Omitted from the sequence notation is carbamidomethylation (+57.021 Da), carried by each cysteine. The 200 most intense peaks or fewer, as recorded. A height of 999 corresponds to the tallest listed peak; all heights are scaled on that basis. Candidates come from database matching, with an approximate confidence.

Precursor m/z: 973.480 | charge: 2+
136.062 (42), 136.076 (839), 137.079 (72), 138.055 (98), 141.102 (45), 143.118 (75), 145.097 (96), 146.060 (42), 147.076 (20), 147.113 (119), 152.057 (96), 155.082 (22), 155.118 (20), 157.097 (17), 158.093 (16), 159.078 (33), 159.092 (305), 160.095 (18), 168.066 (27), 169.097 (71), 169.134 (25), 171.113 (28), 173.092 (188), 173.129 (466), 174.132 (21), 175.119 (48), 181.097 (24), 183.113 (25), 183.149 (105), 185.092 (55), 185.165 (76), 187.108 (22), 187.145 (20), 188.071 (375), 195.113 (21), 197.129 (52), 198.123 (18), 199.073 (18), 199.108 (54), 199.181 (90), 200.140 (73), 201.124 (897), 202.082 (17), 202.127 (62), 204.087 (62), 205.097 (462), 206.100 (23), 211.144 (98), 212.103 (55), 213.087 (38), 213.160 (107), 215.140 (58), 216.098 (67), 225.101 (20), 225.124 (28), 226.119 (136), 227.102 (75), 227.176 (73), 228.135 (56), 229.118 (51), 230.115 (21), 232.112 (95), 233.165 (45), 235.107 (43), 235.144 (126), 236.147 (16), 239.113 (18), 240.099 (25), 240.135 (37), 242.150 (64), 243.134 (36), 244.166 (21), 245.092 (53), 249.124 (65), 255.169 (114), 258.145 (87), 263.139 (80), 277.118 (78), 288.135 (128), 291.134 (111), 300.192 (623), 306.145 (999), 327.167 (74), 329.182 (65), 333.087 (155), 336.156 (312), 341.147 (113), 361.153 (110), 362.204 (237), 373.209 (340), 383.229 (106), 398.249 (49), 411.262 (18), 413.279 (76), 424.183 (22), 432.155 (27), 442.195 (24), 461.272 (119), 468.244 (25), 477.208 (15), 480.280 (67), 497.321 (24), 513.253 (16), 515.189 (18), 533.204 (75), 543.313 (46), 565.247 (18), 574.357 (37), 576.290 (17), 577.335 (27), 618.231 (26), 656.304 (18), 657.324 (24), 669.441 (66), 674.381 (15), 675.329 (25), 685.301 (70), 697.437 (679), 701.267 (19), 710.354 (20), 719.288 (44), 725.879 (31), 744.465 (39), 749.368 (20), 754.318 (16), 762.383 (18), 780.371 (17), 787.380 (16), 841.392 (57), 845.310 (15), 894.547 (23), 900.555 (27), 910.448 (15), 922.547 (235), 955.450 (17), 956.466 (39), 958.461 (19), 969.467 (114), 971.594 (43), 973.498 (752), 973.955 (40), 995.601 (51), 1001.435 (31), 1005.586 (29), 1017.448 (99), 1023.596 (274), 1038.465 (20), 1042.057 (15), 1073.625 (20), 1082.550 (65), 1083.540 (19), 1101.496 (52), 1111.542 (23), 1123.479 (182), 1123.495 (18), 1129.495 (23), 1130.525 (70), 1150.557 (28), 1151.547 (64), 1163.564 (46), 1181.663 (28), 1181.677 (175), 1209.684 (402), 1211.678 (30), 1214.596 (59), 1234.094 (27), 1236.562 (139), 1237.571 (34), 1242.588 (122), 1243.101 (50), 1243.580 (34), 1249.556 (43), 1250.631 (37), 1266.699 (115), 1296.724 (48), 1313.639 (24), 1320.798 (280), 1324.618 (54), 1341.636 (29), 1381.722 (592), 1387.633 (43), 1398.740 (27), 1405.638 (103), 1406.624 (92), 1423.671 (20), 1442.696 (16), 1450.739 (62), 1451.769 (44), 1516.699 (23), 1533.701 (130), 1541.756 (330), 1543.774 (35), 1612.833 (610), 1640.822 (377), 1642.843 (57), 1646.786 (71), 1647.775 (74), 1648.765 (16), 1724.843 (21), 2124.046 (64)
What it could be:
#1 SLVLQRPQTWGDCVTW, probability 0.99
Calculated monoisotopic mass: 1944.9516 Da; Explained intensity: 49%; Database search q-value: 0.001; Protein match: Ubiquitin-like modifier-activating enzyme 1 (Uba1, Q02053); Protein positions: 694-709; Organism: Mus musculus; Observed mass: 1944.945 Da; Specificity: one end was not made by the enzyme
Identified fragments: imm W (159.092), imm W M+1 (160.095), a2 (173.129), a2 M+1 (174.132), b2-H2O (183.113), internal LV-CO (185.165), internal PQ-CO (198.123), b2 (201.124), b2 M+1 (202.127), y1 (205.097), y1 M+1 (206.100), internal QT-H2O (212.103), internal LV (213.160), internal PQ (226.119), internal QT (230.115), internal LQ (242.150), y2-H2O (288.135), b3 (300.192), y2 (306.145), internal PQT (327.167), internal GDC (333.087), internal CVT (361.153), internal LQR (398.249), b4 (413.279), internal GDCV (432.155), internal VLQR (497.321), y4 (565.247), a6 (669.441), b6 (697.437), y6-H2O (719.288), b13-H2O++ (762.383), a8 (894.547), b8 (922.547), a9 (995.601), b9-H2O (1005.586), b9 (1023.596), a10 (1181.677), b10 (1209.684), b11 (1266.699), b12 (1381.722), y11-H2O (1387.633), y11 (1405.638), y12 (1533.701), b13 (1541.756), a14 (1612.833), b14 (1640.822), y13 (1646.786), y13 M+1 (1647.775), y13 M+2 (1648.765), b15-NH3 (1724.843)

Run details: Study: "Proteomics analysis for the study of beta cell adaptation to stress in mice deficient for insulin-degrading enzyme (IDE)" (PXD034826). Derived from Mus musculus. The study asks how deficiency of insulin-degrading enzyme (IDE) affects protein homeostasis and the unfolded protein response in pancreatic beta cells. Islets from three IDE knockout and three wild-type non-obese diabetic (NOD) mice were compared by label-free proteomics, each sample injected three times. The sample: strain: NOD; material: pancreatic islets. Digestion was done with trypsin. Mass spectrometer used: timsTOF. Where isotope peaks gave a fragment's charge, it was converted to its singly charged m/z.